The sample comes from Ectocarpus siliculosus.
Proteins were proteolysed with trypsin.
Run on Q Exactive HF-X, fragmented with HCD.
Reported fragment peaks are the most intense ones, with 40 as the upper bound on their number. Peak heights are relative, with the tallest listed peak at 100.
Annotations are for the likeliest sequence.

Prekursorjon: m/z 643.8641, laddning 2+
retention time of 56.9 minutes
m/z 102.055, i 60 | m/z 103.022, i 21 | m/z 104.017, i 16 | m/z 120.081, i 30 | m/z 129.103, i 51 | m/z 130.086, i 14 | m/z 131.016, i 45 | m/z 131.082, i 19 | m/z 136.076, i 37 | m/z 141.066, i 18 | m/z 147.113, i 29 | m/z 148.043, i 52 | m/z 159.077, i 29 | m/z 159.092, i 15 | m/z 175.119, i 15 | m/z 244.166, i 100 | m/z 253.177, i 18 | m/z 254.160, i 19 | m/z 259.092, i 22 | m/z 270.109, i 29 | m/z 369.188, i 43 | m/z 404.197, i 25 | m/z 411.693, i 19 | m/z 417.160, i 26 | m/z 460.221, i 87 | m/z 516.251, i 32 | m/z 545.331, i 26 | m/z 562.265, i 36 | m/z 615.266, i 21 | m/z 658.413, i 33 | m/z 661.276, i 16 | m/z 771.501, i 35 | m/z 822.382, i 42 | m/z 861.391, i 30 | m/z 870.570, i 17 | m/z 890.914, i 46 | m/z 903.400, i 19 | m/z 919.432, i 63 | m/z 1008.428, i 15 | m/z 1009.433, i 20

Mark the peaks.
y_1+ +K (147.113); y_2+ +P (244.166); y_5+ +TTV (545.331); y_6+ +L (658.413); y_7+ +L (771.501); y_8+ +V (870.570); b_2+ +AS (159.077); b_4+ +EE (417.160); y_1-H2O+ (129.103); y_1-NH3+ (130.086); b_2-H2O+ (141.066); b_3-H2O+ (270.109); a_2+ (131.082); imm(E) (102.055)

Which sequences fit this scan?
ASEEVLLTTVPK
Posterior probability: 99%

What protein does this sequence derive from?
WSC domain-containing protein (Esi_0096_0033, D7G957), residues 237 to 248; it is shared, with other genes numbering 2.